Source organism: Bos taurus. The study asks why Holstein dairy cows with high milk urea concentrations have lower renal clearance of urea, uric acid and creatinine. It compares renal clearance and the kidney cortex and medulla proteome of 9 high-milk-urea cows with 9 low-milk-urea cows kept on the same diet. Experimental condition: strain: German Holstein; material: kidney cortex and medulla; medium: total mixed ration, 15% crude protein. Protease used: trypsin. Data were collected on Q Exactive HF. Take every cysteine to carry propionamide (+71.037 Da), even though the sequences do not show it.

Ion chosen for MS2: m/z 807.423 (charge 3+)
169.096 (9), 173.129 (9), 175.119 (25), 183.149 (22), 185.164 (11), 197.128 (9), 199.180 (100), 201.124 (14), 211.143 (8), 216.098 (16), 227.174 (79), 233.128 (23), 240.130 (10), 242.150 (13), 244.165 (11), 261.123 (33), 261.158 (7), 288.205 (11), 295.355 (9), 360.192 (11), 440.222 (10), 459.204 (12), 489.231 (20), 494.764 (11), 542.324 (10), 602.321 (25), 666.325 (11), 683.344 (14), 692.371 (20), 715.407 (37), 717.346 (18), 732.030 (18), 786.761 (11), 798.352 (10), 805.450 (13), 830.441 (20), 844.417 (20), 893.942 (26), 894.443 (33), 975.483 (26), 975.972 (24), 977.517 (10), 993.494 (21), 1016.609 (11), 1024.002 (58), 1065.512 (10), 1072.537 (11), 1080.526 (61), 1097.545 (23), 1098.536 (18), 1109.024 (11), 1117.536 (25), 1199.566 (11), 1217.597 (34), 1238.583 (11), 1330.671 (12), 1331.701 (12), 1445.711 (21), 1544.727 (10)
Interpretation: LIFPYVELDLHSYDLGIE[Methyl]NR [very likely, 85%]; something else [long shot, 15%]
Modifications: methylation on E18; Molecular formula: C113H170N26O33; Calculated mass: 2419.2424 Da; Intensity explained: 64%; Cleavages seen: 14 of 19; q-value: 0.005; Taxon: Bos taurus
Matched peaks:
175.12  y1
602.32  y5
715.41  y6
830.44  y7
993.49  y8
1080.53  y9
1217.60  y10
1330.67  y11
1445.71  y12
844.42  y14++
893.94  y15++
975.48  y16++
1024.00  y17++
1097.55  y18++
732.03  y18+++
227.17  b2
1199.57  y10-H2O
199.18  a2
233.13  internal PY-CO
261.12  internal PY
261.16  internal IF
360.19  internal PYV
489.23  internal PYVE
717.35  internal PYVELD
894.44  y15++ isotope